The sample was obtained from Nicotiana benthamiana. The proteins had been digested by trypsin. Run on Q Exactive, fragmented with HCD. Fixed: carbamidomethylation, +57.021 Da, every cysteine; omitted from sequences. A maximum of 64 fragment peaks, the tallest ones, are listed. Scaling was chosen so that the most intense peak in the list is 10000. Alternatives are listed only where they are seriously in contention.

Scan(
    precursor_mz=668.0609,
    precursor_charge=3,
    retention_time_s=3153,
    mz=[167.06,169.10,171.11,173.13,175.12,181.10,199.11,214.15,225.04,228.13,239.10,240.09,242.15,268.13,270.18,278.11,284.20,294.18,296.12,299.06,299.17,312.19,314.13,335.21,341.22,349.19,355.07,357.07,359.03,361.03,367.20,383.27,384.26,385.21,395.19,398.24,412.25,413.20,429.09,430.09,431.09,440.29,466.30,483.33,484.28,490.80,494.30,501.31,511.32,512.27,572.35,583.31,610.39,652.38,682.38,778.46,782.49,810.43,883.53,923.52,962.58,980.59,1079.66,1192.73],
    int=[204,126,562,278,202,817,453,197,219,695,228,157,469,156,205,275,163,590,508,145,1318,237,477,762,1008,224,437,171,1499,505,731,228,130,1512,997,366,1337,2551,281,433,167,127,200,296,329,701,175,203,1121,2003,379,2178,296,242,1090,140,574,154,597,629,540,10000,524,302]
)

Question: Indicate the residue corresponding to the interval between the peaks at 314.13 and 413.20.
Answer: The gap equals 99.07 and corresponds to valine (V), which has a residue mass of 99.07.

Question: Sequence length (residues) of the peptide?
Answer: 19 residues.

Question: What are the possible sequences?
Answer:
* (pyro)-QTTVVAVQLVPTLPAINVR, 99%

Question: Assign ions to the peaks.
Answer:
int PA	169.10
int VA	171.11
y1	175.12
int PT-H2O	181.10
int PT	199.11
int QL-CO	214.15
int VQ	228.13
int QL	242.15
int VVA	270.18
int PTL-H2O	294.18
b3-H2O	296.12
int AVQ	299.17
int PTL	312.19
b3	314.13
y6^2	335.21
int VQL	341.22
a4	385.21
b4-H2O	395.19
int VAVQ	398.24
int AVQL	412.25
b4	413.20
int VQLV	440.29
a5	484.28
y9^2	490.80
y4	501.31
b5	512.27
y5	572.35
b6	583.31
y6-NH3	652.38
b7	682.38
y7	782.49
b8	810.43
y8	883.53
b9	923.52
y9-H2O	962.58
y9	980.59
y10	1079.66

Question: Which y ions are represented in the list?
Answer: y1, y4, y5, y6, y7, y8, y9 and y10.